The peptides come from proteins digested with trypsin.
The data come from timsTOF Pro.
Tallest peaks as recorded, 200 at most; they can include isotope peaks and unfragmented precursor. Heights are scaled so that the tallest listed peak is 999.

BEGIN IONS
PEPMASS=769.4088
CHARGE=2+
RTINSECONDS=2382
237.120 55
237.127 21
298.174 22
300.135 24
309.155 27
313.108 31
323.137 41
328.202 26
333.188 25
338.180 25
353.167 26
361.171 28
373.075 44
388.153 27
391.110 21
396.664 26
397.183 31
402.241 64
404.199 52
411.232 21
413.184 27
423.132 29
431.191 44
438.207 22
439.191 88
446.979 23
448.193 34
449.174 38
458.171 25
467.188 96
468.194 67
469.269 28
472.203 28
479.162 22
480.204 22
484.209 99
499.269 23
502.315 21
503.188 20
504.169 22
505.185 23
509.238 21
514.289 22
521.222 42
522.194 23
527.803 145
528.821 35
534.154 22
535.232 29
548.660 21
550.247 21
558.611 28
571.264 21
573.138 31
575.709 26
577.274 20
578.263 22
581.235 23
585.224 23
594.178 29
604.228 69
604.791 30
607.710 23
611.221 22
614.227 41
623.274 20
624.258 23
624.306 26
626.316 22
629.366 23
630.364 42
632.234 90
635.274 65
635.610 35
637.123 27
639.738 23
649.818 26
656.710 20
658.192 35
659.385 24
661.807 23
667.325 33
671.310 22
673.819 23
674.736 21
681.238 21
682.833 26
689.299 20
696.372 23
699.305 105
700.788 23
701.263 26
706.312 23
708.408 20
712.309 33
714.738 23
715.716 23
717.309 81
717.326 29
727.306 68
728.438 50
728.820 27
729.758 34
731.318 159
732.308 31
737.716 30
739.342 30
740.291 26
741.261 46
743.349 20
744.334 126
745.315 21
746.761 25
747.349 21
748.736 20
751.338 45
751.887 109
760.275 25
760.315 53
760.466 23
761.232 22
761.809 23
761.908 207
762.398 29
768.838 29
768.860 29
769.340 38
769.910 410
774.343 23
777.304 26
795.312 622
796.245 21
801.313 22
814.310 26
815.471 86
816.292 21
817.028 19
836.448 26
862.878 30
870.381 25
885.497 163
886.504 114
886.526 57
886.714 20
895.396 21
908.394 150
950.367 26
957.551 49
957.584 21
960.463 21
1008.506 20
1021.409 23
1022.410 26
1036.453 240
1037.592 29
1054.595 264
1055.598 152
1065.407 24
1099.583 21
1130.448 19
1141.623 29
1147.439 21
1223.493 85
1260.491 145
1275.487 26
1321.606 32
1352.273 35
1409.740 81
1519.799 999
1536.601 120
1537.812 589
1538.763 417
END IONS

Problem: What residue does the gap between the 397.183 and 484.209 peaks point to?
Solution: The step is 87.026; serine (S) has residue mass 87.032 and matches it.

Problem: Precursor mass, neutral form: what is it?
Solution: 1536.803 Da = 2 × (m/z − 1.00728).

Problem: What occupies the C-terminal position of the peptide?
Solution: Arginine (R).

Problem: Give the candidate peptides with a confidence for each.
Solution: QPNGSPAASVQVNLR - 0.99

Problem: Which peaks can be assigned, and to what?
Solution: b3-NH3 = 323.137; b4 = 397.183; y3 = 402.241; b5-NH3 = 467.188; b5 = 484.209; y10++ = 527.803; y5 = 629.366; b7-NH3 = 635.274; y14-H2O++ = 696.372; b8-NH3 = 706.312; y6 = 728.438; y7 = 815.471; y8 = 886.526; y9 = 957.551; y10-NH3 = 1037.592; y10 = 1054.595; y10 13C = 1055.598; y11 = 1141.623; y14 = 1409.740
Apparently also in the isolation window: C[Carbamidomethyl]DNLQIPSM[Oxidation]EC[Carbamidomethyl]R, 2+, precursor 769.83. Ions: b4 = 503.188; y4 = 611.221; b6 = 744.334; y6 = 795.312; y7 = 908.394; y8 = 1036.453